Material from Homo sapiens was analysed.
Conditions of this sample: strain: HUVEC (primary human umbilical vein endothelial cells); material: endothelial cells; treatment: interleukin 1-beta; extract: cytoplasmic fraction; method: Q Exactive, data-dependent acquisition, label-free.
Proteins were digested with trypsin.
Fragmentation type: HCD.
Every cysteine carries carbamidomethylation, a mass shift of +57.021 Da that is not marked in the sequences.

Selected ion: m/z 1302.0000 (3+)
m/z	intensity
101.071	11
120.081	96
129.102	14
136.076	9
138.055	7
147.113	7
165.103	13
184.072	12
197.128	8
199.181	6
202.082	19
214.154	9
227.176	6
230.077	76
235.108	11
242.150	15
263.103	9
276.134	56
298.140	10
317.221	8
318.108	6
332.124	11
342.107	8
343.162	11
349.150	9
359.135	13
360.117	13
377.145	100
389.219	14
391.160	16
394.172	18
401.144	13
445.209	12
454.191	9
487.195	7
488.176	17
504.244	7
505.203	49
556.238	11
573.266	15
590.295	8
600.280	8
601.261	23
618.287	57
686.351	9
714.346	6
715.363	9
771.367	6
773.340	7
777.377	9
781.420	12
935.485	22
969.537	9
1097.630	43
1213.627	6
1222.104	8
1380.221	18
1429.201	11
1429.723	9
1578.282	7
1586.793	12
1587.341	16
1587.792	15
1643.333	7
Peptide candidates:
#1 NDFQLIGIQDGYLSLLQDSGEVREDLRLPEGDLGK as its M+1 isotope - 90%
Mods: none
Molecular formula: C170H272N46O59
Calculated mass: 3901.9698 Da
Matched intensity: 78%
Bonds covered: 13 of 34
Protein: Eukaryotic translation initiation factor 5A-1 (EIF5A, P63241)
Taxon: Homo sapiens
Order taken from the database: N1-D2, G7-D10, G11-L13, S14-D18, S19-D25, L26-L28, E30-D32, L33-G34
Explained peaks: imm. Q (101.071), imm. F (120.081), y1-H2O (129.102), imm. Y (136.076), y1 (147.113), int. LI-CO (199.181), a2 (202.082), int. QL-CO (214.154), int. LI (227.176), b2 (230.077), int. DF-CO (235.108), int. QL (242.150), int. DF (263.103), int. FQ (276.134), y3 (317.221), int. GDLG (343.162), a3 (349.150), b3-H2O (359.135), b3-NH3 (360.117), b3 (377.145), int. FQL (389.219), int. DFQ (391.160), b4-H2O (487.195), b4-NH3 (488.176), int. DFQL (504.244), b4 (505.203), a5 (590.295), b5-H2O (600.280), b5-NH3 (601.261), b5 (618.287), b6-NH3 (714.346), y7 (715.363), b7-NH3 (771.367), y17^2 (935.485), y10 (1097.630), y22^2 (1213.627), y25^2 (1380.221), y26-NH3^2 (1429.201), y29-NH3^2 (1578.282), y29^2 (1586.793), b29^2 (1643.333)